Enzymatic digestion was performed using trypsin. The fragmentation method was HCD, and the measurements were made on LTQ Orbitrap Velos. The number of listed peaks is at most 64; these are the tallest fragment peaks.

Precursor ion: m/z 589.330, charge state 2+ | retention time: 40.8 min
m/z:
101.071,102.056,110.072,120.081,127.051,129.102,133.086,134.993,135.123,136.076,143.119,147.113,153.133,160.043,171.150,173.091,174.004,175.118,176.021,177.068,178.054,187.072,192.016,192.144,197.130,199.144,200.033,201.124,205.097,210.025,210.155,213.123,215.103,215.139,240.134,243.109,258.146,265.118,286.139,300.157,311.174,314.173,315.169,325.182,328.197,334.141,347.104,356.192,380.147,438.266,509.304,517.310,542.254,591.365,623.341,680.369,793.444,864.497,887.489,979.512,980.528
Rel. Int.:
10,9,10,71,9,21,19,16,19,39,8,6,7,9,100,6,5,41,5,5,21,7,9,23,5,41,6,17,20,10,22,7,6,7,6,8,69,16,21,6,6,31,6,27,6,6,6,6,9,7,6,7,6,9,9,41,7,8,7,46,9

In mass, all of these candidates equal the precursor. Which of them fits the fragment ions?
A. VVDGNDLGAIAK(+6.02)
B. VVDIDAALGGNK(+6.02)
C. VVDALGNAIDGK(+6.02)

C, peptide VVDALGNAIDGK(+6.02). Tally of matched b and y ions: 5 for A, 5 for B and 12 for C.

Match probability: 99%
Fragment assignments:
ion	m/z
y1-H2O	135.123
y1	153.133
a2	171.150
y2-H2O	192.144
b2	199.144
y2	210.155
internal GNA	243.109
internal VDA	286.139
internal DAL	300.157
b3	314.173
y3	325.182
internal ALGN	356.192
y4	438.266
y5	509.304
y6	623.341
y7	680.369
y8	793.444
y9	864.497
y10	979.512